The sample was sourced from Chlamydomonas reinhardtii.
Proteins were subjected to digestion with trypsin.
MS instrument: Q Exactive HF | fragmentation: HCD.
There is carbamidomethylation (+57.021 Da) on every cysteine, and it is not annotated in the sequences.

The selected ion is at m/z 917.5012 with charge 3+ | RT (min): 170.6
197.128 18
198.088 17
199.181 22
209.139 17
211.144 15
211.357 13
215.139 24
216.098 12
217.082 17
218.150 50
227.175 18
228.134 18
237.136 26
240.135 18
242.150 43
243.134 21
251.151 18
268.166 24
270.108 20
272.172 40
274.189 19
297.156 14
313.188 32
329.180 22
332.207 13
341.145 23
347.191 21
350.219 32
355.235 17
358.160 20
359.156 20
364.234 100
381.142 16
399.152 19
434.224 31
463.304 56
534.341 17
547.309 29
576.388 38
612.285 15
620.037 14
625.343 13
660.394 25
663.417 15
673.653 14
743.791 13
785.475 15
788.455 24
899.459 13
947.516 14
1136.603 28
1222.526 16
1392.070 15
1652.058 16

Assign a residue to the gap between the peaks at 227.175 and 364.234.
The interval measures 137.059 and matches histidine (H), residue mass 137.059.

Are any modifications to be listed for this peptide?
Nope.

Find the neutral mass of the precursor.
In daltons, 2749.482, from (m/z − 1.00728) × 3.

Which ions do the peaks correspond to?
218.150 is y2 +AK; 347.191 is y3 +E; 434.224 is y4 +S; 547.309 is y5 +L; 660.394 is y6 +I; 788.455 is y7 +Q; 227.175 is b2 +IL; 364.234 is b3 +H; 463.304 is b4 +V; 576.388 is b5 +L; 663.417 is b6 +S; 332.207 is b6++; 1136.603 is b11; 625.343 is b12++ +I; 329.180 is y3-H2O; 199.181 is a2; 198.088 is internal-SQ-H2O; 209.139 is internal-HV-CO; 215.139 is internal-LE-CO; 216.098 is internal-SQ; 217.082 is internal-SE; 228.134 is internal-NI; 237.136 is internal-HV; 242.150 is internal-IQ; 243.134 is internal-LE; 251.151 is internal-LH; 313.188 is internal-AIQ; 350.219 is internal-LHV; 355.235 is internal-IQI; 358.160 is internal-LED; 359.156 is internal-DATA

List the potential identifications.
1) ILHVLSSSQGNILEDATAIQILSEAK (99%)

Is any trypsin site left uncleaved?
None.

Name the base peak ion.
m/z 364.234 is labelled b3, which refers to the first 3 residues (ILH), charge 1+.